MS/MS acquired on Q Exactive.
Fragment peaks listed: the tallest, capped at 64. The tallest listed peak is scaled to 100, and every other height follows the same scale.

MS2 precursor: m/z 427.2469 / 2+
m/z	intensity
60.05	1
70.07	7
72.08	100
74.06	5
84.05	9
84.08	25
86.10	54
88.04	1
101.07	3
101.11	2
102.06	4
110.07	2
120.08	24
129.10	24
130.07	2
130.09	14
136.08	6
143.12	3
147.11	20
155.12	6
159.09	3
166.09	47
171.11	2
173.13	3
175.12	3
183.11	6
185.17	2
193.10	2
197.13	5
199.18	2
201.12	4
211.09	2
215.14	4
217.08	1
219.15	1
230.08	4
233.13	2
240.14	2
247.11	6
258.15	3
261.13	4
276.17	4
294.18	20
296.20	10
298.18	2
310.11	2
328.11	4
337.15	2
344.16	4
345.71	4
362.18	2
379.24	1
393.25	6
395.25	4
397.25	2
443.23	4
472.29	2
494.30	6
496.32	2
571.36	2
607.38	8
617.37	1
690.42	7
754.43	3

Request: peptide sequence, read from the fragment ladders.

The neutral mass of the precursor (m/z 427.2469, 2+) is 852.479 Da.

y ions, from the C-terminus, starting at water plus a proton (19.018):
y1 147.11: +128.09 = K
y2 294.18: +147.07 = F
y3 393.25: +99.07 = V
y4 494.30: +101.05 = T
y5 607.38: +113.08 = L/I
Going from the last y ion to the whole peptide (MH+): 246.11 = a gap that fits M(+15.99) + V (order open)

So far the sequence reads [246.11]LTVFK, with masses in place of the unread parts. L stands for leucine or isoleucine, which have the same mass.

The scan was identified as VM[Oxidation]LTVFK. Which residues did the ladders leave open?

Gap 246.11 -> VM[Oxidation] (246.104)
Its calculated mass is 852.478 Da, and the precursor gives 852.479.

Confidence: 0.99
Peak annotations:
72.08 immonium V
86.10 immonium L/I
84.08 immonium K-NH3
120.08 immonium F
129.10 y1-H2O+
147.11 y1+
294.18 y2+
130.09 y1-NH3+
296.20 b3-CH4SO+
607.38 y5+
690.42 y6-CH4SO+
393.25 y3+
183.11 b2-CH4SO+
247.11 b2+
494.30 y4+
74.06 immonium T
197.13 internal-LT-H2O
395.25 parent-CH4SO++
443.23 b4-H2O+
261.13 internal-M[Oxidation]L
201.12 internal-TV
344.16 internal-M[Oxidation]LT-H2O
276.17 y2-H2O+
215.14 internal-LT
173.13 internal-TV-CO
233.13 internal-M[Oxidation]L-CO
496.32 b5-CH4SO+
397.25 b4-CH4SO+
362.18 internal-M[Oxidation]LT
101.11 immonium K